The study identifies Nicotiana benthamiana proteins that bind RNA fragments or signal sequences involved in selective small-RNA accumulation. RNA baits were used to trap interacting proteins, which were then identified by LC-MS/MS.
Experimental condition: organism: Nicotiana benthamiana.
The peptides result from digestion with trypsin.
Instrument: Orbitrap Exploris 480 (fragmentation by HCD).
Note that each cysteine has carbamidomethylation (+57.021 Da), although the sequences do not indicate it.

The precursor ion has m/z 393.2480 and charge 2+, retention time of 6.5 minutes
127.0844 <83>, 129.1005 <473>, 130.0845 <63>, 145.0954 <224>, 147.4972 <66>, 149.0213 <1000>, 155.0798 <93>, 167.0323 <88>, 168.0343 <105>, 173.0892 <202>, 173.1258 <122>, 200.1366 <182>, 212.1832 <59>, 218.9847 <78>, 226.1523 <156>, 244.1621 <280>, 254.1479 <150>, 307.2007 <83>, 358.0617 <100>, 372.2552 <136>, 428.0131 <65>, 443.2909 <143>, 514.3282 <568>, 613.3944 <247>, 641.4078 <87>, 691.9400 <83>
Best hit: TAVAAKPK
Certainty: 99%
Mods: none
Molecular formula: C35H64N10O10
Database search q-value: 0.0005
Precursor neutral mass: 784.481 Da
Stretches of unproven order: T1-A2, P7-K8
Peak labels:
514.3282  y5+
129.1005  y1-H2O+
244.1621  y2+
613.3944  y6+
145.0954  a2+
173.0892  b2+
200.1366  int AK
226.1523  y2-H2O+
254.1479  b3-H2O+
443.2909  y4+
372.2552  y3+
155.0798  b2-H2O+
307.2007  y6++
130.0845  y1-NH3+